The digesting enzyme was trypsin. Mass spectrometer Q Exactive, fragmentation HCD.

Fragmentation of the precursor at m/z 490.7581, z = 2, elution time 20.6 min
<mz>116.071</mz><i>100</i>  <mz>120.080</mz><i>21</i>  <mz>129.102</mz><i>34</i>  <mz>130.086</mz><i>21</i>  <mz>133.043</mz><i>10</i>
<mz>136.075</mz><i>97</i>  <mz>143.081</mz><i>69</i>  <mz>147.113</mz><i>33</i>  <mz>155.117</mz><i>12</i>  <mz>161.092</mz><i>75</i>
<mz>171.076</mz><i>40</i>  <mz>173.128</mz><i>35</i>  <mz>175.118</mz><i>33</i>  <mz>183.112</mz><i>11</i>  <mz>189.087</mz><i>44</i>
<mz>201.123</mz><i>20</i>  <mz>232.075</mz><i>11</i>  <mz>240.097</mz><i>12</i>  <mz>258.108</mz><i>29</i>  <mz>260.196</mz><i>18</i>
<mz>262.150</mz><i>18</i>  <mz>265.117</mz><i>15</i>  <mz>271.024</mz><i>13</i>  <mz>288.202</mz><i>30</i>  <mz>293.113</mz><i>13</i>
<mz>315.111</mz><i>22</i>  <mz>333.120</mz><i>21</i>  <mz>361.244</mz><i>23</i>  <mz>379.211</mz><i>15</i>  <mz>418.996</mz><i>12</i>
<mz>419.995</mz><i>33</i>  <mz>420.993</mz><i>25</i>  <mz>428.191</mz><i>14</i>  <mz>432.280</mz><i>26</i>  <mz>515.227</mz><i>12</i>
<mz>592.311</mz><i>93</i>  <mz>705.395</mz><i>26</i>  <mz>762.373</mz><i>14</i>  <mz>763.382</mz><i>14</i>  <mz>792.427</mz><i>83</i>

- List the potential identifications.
  STSIC(+57.02)ATLK
Assignment confidence: very high, 99%

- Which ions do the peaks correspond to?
  147.113 = y(1) +K, 260.196 = y(2) +L, 361.244 = y(3) +T, 432.280 = y(4) +A, 592.311 = y(5) +C(+57.02), 705.395 = y(6) +I, 792.427 = y(7) +S, 189.087 = b(2) +ST, 129.102 = y(1)-H2O, 130.086 = y(1)-NH3, 171.076 = b(2)-H2O, 258.108 = b(3)-H2O, 161.092 = a(2), 173.128 = internal SI-CO, 183.112 = internal SI-H2O, 201.123 = internal SI, 232.075 = internal C(+57.02)A, 315.111 = internal C(+57.02)AT-H2O, 333.120 = internal C(+57.02)AT, 133.043 = imm. C(cam)

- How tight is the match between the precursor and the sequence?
  m/z calculated: 490.7577. Resulting error: +0.8 ppm.

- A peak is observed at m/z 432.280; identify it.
  Ion: y(4). m/z: 432.280. Corresponds to the last 4 residues (ATLK), charge 1+.

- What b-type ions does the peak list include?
  b2.

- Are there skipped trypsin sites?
  Zero.